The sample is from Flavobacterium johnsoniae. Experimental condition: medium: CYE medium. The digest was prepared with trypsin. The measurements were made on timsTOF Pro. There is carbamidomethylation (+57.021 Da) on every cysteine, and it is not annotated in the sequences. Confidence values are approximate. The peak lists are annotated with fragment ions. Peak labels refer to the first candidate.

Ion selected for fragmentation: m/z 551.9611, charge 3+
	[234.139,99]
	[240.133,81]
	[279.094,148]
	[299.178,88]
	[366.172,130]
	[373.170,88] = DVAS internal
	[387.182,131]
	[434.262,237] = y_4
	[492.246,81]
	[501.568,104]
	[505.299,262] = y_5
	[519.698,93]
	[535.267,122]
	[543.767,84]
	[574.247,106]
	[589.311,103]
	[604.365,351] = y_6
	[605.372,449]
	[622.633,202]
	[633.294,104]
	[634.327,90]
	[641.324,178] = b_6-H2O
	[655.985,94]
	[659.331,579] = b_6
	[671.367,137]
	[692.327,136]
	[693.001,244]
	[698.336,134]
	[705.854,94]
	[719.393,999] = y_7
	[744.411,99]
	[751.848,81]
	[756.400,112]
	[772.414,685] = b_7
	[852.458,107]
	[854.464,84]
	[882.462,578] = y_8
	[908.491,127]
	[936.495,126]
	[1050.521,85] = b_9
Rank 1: KVTNTDLYDVASISK
Chance of being right: 0.90
Mods: none
Monoisotopic mass: 1652.8621 Da
Cleavages seen: 6 of 14
Measured neutral mass: 1652.861 Da
Order taken from the database: K1-D6, S12-K15